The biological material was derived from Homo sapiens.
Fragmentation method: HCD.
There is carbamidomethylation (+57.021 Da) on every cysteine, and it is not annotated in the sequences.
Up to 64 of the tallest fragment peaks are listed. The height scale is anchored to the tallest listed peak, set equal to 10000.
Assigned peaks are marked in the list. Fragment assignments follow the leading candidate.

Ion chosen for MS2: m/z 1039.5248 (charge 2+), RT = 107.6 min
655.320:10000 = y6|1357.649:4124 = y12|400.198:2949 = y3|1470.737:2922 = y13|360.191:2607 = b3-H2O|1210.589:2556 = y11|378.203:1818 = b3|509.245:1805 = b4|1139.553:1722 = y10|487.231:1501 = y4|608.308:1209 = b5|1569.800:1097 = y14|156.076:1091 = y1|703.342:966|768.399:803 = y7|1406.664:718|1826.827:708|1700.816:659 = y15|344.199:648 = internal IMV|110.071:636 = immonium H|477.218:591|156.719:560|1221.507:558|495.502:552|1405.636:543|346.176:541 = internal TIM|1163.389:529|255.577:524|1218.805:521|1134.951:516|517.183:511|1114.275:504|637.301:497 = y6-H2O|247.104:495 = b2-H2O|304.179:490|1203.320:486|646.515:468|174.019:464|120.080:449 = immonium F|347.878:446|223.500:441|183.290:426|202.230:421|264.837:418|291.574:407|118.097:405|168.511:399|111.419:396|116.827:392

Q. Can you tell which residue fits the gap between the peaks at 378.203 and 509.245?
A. Peak-to-peak difference 131.042; matches methionine (M), residue mass 131.040.

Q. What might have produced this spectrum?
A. YTIMVLFANQEIPASPFH, probability 0.99

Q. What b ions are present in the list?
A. b3, b4 and b5.

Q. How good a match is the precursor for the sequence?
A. Against the calculated m/z of 1039.5244, the error is +0.4 ppm.

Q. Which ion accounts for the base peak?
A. m/z 655.320 is due to y6, that is, the last 6 residues (PASPFH), charge 1+.